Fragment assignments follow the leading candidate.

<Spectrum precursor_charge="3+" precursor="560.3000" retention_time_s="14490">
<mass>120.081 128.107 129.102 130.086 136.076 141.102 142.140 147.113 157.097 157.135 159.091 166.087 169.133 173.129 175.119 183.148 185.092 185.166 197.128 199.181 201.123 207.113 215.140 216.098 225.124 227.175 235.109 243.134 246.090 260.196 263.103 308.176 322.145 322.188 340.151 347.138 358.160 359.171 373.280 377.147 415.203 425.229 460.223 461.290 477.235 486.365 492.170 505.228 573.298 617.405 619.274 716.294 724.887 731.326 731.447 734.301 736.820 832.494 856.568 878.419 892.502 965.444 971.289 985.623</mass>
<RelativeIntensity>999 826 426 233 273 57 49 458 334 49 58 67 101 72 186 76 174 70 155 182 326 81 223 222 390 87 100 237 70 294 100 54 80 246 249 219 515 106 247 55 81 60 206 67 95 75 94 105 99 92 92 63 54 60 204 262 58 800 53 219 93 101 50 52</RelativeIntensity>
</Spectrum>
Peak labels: y1 +K at 147.113; y2 +L at 260.196; y3 +L at 373.280; y4 +L at 486.365; y5 +M at 617.405; y6 +N at 731.447; y7 +T at 832.494; b2 +[Acetyl]-LS at 243.134; b3 +D at 358.160; b4 +F at 505.228; b5 +N at 619.274; b6 +D at 734.301; y1-H2O at 129.102; y1-NH3 at 130.086; b2-H2O at 225.124; b3-H2O at 340.151; b6-H2O at 716.294; a1 at 128.107; a2 at 215.140; a4 at 477.235; LL-CO internal at 199.181; TN internal at 216.098; LL internal at 227.175; DF-CO internal at 235.109; NM internal at 246.090; DF internal at 263.103; TNM internal at 347.138; NML internal at 359.171; DFN internal at 377.147; ITNM internal at 460.223; DFND internal at 492.170; immonium F at 120.081
Best match: [Acetyl]-LSDFNDITNMLLLK (confident)
Mods: acetylation on the N-terminus | Calculated monoisotopic mass: 1677.8648 Da | Matched intensity: 70% | Cleavages seen: 12 of 13 | Protein's organism: Homo sapiens

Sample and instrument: The sample under study is from Homo sapiens. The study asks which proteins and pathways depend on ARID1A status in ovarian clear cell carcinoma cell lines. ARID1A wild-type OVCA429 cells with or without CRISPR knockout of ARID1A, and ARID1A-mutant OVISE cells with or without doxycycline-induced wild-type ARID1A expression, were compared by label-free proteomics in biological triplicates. Sample details: strain: OVISE; material: cultured cells; genotype: ARID1A mutant with tet-inducible wild-type ARID1A; treatment: vehicle (DMSO); time: 96 h; medium: RPMI 1640 with 10% fetal calf serum. The enzyme used for digestion was trypsin. These are HCD spectra.